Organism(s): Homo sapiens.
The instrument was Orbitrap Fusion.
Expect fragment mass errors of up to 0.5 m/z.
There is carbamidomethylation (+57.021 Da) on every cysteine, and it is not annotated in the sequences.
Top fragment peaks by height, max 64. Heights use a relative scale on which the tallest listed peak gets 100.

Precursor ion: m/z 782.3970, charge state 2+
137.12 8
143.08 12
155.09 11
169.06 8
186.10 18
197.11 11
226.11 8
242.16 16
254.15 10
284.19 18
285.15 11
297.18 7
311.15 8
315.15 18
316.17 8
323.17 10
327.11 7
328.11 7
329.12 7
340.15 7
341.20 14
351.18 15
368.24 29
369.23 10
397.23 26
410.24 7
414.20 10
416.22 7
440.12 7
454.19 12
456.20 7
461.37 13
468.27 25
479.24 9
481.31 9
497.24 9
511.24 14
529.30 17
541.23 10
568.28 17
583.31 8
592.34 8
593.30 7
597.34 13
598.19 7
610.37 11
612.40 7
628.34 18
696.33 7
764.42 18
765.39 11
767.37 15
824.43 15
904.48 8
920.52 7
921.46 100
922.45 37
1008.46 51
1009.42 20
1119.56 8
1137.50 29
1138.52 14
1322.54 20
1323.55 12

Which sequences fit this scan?
AAVGQESPGGLEAGNAK[Label:13C(6)15N(2)] - 99%

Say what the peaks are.
155.09 is y1, 226.11 is y2, 340.15 is y3, 397.23 is y4, 468.27 is y5, 597.34 is y6, 767.37 is y8, 824.43 is y9, 921.46 is y10, 461.37 is y10^2+, 1008.46 is y11, 1137.50 is y12, 1322.54 is y14, 143.08 is b2, 242.16 is b3, 137.12 is y1-H2O, 323.17 is y3-NH3, 904.48 is y10-NH3, 1119.56 is y12-H2O, 410.24 is b5-NH3, 922.45 is y10 13C, 1009.42 is y11 13C, 1138.52 is y12 13C, 1323.55 is y14 13C

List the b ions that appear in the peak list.
b2 and b3.